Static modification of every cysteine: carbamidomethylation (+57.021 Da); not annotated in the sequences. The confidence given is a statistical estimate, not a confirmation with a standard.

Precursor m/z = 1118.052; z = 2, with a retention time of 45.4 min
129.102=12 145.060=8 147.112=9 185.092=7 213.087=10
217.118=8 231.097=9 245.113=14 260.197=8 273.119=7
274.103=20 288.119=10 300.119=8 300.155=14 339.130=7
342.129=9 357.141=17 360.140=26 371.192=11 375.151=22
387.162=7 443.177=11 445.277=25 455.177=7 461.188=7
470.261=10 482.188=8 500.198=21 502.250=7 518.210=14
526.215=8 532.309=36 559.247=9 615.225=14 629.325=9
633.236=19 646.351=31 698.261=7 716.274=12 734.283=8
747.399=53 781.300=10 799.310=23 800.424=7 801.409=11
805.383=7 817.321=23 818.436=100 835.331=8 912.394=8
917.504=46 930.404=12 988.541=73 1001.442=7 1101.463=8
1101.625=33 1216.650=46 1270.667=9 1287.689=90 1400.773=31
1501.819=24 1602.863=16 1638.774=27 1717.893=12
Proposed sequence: SGETE[Methyl]DTTIADIAVATNSGQIK
Confidence in the match: 0.90
Modified residues: methylation on E5
Chemical formula: C92H155N25O39
Theoretical neutral mass: 2234.0914 Da
Bonds covered: 19 of 21
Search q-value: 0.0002
From protein: Enolase (eno, A0A2A6EF08)
Neutral mass: 2234.089 Da
Residues the ladder does not order: S1-G2, G19-Q20
Assignments: y1-H2O at 129.102 | b2 at 145.060 | y1 at 147.112 | internal-ET-H2O at 213.087 | internal-TE[Methyl]-CO at 217.118 | internal-ET at 231.097 | internal-TE[Methyl] at 245.113 | y2 at 260.197 | internal-SGQ at 273.119 | b3 at 274.103 | internal-GET at 288.119 | internal-IAD at 300.155 | internal-TE[Methyl]D-H2O at 342.129 | b4-H2O at 357.141 | internal-TE[Methyl]D at 360.140 | internal-ADIA at 371.192 | b4 at 375.151 | internal-NSGQ at 387.162 | y4 at 445.277 | internal-TE[Methyl]DT at 461.188 | b5-H2O at 500.198 | b5 at 518.210 | y5 at 532.309 | b6-H2O at 615.225 | y6-NH3 at 629.325 | b6 at 633.236 | y6 at 646.351 | b7-H2O at 716.274 | b7 at 734.283 | y7 at 747.399 | y8-H2O at 800.424 | y8-NH3 at 801.409 | b8-H2O at 817.321 | y8 at 818.436 | b8 at 835.331 | y9 at 917.504 | b9-H2O at 930.404 | y10 at 988.541 | b10-H2O at 1001.442 | y11 at 1101.625 | y12 at 1216.650 | y13-NH3 at 1270.667 | y13 at 1287.689 | y14 at 1400.773 | y15 at 1501.819 | y16 at 1602.863 | y17 at 1717.893

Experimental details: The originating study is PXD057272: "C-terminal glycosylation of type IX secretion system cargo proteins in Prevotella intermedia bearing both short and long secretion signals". The sample was prepared from Prevotella intermedia ATCC 25611 = DSM 20706. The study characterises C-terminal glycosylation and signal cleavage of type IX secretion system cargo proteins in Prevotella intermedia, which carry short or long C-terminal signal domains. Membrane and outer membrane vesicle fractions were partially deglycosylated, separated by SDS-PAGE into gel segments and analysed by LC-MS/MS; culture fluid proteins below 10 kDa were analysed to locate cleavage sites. Sample details: strain: ATCC 25611; medium: brain-heart infusion and tryptic soy broth with hemin, vitamin K and cysteine; time: 24 h growth. The digest was prepared with trypsin. Tandem mass spectra were obtained on Orbitrap Fusion Lumos.